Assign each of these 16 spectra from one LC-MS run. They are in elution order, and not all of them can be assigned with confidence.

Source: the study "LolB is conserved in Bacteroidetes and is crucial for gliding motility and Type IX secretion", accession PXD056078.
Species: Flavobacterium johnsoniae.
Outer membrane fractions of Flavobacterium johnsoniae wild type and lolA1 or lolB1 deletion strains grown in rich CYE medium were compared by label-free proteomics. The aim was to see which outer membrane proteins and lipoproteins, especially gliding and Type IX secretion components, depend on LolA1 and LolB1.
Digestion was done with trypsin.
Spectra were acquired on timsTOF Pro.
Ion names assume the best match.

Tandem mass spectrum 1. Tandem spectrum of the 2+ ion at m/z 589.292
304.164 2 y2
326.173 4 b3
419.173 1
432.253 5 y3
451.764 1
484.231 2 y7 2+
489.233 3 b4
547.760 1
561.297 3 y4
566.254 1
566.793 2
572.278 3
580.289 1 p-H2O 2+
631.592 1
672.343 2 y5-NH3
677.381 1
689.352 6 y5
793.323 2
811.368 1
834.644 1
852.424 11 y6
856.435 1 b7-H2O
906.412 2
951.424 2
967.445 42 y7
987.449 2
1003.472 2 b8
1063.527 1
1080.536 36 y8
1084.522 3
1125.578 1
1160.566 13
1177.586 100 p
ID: PIDYQEKER, probability 99%
Calculated mass: 1176.5775 Da
Intensity explained: 85%
Bonds covered: 8 of 8

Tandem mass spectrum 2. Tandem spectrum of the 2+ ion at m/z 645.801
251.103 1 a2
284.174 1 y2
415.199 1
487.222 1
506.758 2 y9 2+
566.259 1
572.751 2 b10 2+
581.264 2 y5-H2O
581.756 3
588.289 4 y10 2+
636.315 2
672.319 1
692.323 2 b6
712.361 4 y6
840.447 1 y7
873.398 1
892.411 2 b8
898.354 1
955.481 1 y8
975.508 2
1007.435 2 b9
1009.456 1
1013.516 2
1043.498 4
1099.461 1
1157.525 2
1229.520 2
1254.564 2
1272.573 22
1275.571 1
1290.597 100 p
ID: DYGDKLAEDHK, probability 90%
Calculated mass: 1289.5888 Da
Intensity explained: 70%
Bonds covered: 9 of 10
Specificity: one end was not made by the enzyme

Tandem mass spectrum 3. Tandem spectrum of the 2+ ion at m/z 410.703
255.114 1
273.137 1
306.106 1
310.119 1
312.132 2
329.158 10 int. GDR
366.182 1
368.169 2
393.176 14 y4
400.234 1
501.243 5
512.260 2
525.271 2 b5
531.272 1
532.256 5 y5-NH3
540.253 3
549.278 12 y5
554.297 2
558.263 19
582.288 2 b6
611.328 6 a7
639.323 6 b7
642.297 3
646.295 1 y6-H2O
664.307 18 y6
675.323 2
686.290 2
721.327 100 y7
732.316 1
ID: VGDRPGGY, probability 99%
Calculated mass: 819.3875 Da
Intensity explained: 78%
Bonds covered: 7 of 7
Specificity: one end was not made by the enzyme

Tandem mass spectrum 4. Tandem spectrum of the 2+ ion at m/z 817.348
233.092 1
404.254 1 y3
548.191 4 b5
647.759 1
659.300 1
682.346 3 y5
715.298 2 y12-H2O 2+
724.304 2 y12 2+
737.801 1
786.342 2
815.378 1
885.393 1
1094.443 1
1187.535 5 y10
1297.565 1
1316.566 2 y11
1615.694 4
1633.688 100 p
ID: GQ[Deamidated]METTTSDYDKEK, probability 85%
Calculated mass: 1632.6825 Da
Intensity explained: 89%
Bonds covered: 6 of 13

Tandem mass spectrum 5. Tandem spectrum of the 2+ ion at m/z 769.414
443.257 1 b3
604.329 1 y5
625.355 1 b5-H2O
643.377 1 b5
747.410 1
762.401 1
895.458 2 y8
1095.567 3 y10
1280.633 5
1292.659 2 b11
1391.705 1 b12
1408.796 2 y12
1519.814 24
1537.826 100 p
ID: EK[Carbamidomethyl]KSLGYATQEVK, probability 20% / EKK[Carbamidomethyl]SLGYATQEVK, probability 20%
The fragments leave the site open.

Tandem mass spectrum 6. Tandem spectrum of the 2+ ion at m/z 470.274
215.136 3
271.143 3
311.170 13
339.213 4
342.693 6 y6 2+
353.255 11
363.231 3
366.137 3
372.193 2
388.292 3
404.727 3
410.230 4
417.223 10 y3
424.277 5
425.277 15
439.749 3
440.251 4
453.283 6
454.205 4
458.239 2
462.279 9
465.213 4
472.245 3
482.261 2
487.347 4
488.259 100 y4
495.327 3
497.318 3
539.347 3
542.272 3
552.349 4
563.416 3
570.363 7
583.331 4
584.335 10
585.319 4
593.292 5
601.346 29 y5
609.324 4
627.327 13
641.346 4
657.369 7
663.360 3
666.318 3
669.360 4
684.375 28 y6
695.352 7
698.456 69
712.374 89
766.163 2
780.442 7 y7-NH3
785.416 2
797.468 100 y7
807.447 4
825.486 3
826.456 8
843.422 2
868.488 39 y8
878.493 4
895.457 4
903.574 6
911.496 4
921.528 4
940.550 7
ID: AALT[Dehydrated]IAQNR, probability 90%
Calculated mass: 938.5298 Da
Intensity explained: 43%
Bonds covered: 6 of 8

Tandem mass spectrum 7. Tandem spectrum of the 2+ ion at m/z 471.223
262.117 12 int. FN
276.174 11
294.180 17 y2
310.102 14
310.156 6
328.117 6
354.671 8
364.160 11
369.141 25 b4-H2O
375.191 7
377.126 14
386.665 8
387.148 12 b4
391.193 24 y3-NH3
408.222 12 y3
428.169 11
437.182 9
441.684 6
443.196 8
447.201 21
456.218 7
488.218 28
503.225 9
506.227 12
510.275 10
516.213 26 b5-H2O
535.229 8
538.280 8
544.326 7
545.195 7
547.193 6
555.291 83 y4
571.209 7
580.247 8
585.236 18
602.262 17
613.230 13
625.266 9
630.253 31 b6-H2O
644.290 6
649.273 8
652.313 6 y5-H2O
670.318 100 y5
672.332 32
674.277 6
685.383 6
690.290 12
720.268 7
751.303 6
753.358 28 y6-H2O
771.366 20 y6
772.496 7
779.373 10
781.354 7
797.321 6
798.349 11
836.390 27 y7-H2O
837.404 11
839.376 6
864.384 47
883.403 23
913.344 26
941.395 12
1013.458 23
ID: ST[Dehydrated]TDFNFK, probability 60% / S[Dehydrated]TTDFNFK, probability 15% / STT[Dehydrated]DFNFK, probability 10%
The fragments leave the site open.

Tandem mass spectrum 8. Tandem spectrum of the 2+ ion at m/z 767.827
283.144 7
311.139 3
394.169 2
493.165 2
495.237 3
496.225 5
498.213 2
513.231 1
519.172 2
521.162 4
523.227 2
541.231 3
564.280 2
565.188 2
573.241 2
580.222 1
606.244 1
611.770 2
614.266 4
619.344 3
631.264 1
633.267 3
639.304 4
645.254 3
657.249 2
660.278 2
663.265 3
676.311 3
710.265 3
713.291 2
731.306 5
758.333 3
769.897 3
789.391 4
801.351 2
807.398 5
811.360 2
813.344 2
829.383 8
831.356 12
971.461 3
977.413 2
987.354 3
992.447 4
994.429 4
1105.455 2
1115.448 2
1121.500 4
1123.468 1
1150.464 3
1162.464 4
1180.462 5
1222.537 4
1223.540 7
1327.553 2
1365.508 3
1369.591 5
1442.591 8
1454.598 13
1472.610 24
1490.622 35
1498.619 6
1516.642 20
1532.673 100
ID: unidentified

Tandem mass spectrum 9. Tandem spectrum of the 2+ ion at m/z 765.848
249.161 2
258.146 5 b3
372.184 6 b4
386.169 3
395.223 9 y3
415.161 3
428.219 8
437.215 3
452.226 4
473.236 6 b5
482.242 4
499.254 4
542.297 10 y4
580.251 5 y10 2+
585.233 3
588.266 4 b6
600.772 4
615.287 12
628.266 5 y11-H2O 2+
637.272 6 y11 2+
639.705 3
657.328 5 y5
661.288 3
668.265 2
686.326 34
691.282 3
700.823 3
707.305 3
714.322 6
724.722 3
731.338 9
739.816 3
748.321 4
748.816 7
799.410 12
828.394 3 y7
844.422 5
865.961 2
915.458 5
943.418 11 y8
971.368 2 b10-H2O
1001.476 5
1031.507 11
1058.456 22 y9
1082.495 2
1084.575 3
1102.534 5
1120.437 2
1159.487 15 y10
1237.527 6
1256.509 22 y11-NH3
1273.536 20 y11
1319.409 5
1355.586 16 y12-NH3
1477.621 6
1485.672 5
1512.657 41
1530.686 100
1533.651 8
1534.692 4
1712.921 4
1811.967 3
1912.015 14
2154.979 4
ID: TGVNTDDNGDFTFK, probability 90%
Calculated mass: 1529.6634 Da
Intensity explained: 31%
Bonds covered: 8 of 13
Specificity: one end was not made by the enzyme

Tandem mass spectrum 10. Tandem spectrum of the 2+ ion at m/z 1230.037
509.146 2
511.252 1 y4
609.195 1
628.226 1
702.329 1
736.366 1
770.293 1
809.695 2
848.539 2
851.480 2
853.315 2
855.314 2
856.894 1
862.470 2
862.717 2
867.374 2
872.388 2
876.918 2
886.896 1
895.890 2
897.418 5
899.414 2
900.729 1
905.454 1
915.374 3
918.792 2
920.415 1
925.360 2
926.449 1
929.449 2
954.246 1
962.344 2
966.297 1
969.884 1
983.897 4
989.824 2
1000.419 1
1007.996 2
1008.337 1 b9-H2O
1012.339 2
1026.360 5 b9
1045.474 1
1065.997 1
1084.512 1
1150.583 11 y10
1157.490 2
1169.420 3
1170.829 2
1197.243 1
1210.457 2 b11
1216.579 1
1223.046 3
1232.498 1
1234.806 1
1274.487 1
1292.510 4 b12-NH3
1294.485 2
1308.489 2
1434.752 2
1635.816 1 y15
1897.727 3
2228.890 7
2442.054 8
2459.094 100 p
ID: TDNDYNTSN[Deamidated]PSVPTAEQISNYK, probability 30% / TDNDYN[Deamidated]TSNPSVPTAEQISNYK, probability 10% / TDN[Deamidated]DYNTSNPSVPTAEQISNYK, probability 10%
The fragments leave the site open.

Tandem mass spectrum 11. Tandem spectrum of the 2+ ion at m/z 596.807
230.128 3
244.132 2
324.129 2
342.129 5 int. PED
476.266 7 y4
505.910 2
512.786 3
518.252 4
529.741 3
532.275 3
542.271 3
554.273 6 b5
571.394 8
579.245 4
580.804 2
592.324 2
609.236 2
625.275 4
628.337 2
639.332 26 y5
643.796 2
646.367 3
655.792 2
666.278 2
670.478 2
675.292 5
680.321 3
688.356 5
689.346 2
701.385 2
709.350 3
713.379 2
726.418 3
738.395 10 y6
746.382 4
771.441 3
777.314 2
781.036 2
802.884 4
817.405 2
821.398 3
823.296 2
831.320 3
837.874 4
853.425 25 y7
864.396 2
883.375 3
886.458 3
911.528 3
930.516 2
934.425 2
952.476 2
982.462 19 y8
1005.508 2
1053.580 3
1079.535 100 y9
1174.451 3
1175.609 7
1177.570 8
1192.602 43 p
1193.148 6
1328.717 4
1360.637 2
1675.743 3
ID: LPEDVYAVMR, probability 99%
Calculated mass: 1191.5958 Da
Intensity explained: 59%
Bonds covered: 6 of 9
Specificity: one end was not made by the enzyme

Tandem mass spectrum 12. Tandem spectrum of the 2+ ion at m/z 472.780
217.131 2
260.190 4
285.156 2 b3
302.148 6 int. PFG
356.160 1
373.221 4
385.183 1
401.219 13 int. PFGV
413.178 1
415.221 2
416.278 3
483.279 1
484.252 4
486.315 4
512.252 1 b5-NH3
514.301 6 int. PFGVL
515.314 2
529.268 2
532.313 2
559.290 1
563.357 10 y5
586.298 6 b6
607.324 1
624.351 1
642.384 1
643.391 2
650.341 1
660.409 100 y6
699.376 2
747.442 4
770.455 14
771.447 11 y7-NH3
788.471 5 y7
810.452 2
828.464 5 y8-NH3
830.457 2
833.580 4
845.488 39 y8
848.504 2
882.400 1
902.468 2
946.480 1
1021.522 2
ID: VGQPFGVLK, probability 99%
Calculated mass: 943.5491 Da
Intensity explained: 73%
Bonds covered: 5 of 8
Specificity: one end was not made by the enzyme

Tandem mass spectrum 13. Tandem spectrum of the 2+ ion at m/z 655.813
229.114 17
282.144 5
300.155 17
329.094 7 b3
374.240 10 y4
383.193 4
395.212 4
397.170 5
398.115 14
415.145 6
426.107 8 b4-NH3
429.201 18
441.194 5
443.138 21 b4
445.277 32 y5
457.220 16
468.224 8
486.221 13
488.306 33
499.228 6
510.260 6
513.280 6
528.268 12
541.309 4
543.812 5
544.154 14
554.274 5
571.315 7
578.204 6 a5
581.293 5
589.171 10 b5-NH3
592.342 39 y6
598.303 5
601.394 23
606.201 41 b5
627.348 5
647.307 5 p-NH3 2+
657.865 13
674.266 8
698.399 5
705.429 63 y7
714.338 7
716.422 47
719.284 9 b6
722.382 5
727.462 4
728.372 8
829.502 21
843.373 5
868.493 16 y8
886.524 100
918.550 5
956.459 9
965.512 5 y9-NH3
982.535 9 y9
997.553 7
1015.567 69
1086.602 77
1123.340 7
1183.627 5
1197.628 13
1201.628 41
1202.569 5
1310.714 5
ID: C[Carbamidomethyl]GQ[Ammonia-loss]NYLFAGAVK, probability 70%

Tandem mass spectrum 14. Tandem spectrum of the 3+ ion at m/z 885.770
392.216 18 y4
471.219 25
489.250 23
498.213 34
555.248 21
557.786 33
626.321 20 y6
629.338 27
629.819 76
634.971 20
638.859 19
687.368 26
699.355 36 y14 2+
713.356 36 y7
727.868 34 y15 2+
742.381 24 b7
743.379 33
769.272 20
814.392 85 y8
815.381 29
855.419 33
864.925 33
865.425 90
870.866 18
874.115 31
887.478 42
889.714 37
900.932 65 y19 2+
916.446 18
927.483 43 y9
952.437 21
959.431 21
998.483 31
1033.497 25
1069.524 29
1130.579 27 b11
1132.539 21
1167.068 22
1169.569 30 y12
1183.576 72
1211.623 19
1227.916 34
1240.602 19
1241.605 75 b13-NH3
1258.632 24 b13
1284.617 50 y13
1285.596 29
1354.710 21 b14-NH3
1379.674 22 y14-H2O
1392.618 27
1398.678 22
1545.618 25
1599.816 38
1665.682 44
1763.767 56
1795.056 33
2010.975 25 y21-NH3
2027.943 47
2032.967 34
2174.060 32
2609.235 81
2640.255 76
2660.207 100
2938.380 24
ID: QTGDIINISSTAGLN[Deamidated]GNALTSAYSASK, probability 70% / QTGDIINISSTAGLNGN[Deamidated]ALTSAYSASK, probability 15%
The fragments leave the site open.

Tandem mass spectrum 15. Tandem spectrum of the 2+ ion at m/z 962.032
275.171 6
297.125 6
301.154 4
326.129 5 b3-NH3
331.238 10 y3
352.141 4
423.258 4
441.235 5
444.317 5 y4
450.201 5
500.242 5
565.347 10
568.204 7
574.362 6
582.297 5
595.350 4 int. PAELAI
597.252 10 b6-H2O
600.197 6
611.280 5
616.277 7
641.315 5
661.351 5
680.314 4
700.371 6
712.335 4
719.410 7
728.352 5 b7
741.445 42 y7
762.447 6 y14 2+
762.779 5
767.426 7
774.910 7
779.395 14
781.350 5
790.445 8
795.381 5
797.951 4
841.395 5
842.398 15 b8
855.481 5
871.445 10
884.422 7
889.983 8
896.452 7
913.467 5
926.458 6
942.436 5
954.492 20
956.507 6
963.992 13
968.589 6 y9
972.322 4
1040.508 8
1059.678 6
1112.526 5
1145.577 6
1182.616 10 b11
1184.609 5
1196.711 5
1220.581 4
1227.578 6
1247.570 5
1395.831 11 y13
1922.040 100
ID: VDQGQSLNLNIPAELAIK, probability 90%
Calculated mass: 1922.0473 Da
Intensity explained: 24%
Bonds covered: 8 of 17
Specificity: one end was not made by the enzyme

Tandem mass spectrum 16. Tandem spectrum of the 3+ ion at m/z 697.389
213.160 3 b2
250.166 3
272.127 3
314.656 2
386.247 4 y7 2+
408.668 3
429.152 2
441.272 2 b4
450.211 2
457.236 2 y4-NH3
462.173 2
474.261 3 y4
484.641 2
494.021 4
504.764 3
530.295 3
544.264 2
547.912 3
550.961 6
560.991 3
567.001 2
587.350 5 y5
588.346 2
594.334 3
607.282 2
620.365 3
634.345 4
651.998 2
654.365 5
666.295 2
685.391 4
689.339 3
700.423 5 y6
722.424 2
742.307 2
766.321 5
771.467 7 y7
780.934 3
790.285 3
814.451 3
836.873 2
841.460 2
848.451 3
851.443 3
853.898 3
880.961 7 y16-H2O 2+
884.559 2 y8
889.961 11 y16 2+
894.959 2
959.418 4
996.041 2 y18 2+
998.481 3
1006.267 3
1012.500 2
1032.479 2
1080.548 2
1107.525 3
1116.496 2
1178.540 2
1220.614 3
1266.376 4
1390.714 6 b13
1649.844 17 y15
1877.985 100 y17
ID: VIVEPTSVEETIAILNNVK plus a sodium ion in place of a proton (+21.982 Da), site not determined, probability 90%